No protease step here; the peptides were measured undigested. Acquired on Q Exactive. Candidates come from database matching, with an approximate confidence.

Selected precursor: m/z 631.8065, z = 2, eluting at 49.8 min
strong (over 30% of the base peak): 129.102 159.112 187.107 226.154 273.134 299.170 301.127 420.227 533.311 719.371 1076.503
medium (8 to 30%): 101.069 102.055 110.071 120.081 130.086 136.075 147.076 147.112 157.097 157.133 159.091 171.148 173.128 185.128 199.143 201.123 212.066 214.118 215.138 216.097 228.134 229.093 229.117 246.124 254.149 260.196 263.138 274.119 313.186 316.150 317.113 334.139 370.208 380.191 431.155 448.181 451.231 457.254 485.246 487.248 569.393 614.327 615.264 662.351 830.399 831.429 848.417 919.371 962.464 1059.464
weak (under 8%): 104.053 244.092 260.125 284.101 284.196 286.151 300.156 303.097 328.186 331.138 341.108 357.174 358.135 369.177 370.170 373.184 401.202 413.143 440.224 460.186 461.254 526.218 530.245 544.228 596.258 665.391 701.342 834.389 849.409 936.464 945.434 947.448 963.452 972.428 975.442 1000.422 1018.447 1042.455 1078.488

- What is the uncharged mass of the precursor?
  (m/z − 1.00728) × 2 = 1261.598 Da.

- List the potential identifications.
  {"SVNNEGEIC(+57.02)IK": "firm"}

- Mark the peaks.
  147.11 [y1], 260.20 [y2], 420.23 [y3], 533.31 [y4], 662.35 [y5], 719.37 [y6], 848.42 [y7], 962.46 [y8], 1076.50 [y9], 187.11 [b2], 129.10 [y1-H2O], 130.09 [y1-NH3], 830.40 [y7-H2O], 945.43 [y8-NH3], 530.25 [y9-NH3^2], 159.11 [a2], 300.16 [internal GEI], 358.14 [internal NNE], 460.19 [internal GEIC(+57.02)], 102.06 [E immonium]

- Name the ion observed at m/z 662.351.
  At m/z 662.351: y5, corresponding to the last 5 residues (EICIK), charge 1+.

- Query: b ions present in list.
  b2.